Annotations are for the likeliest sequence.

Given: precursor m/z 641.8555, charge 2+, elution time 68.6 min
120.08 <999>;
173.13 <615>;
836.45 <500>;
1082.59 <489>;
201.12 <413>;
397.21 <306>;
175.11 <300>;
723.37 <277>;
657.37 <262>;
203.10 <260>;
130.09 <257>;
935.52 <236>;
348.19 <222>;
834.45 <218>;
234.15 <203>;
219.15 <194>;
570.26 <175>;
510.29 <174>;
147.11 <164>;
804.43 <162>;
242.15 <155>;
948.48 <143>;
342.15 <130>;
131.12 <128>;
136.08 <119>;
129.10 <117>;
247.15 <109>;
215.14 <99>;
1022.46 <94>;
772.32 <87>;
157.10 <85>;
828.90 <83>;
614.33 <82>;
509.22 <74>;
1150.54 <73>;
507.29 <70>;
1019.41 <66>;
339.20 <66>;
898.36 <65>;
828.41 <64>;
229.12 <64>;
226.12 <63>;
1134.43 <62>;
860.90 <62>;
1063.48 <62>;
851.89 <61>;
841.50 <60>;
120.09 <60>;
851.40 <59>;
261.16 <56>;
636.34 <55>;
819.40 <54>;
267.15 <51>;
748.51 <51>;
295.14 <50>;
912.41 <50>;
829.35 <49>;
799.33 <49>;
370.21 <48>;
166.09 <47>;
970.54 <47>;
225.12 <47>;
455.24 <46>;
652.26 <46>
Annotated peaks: 147.11 [y1], 507.29 [y4], 636.34 [y5], 723.37 [y6], 836.45 [y7], 935.52 [y8], 1082.59 [y9], 201.12 [b2], 348.19 [b3], 129.10 [y1-H2O], 130.09 [y1-NH3], 173.13 [a2], 219.15 [internal-VF-CO], 247.15 [internal-VF], 120.08 [imm(F)]
Proposed sequence: TVFVLSENFVK (confidence 0.99)
PTMs: none; Monoisotopic mass: 1281.6969 Da; Precursor mass error: -0.3 ppm; Share of listed intensity explained: 49%; Bond coverage: 7 of 10; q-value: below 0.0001; Species: Homo sapiens; Observed mass: 1281.696 Da
Looks chimeric with: TTPPM[+15.9949]LDSDGSFFLYSK (3+), giving 203.10 [b2], 234.15 [y2], 397.21 [b4], 510.29 [y4], 804.43 [y6], 948.48 [y8], 1150.54 [y10]

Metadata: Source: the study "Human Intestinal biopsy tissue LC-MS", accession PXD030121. Source organism: Homo sapiens. Experimental condition: material: colon biopsy tissue; clinical group: severe ulcerative colitis; treatment: none (no infliximab history). The proteins had been digested by trypsin. How were the spectra acquired? On Orbitrap Exploris 480, using HCD.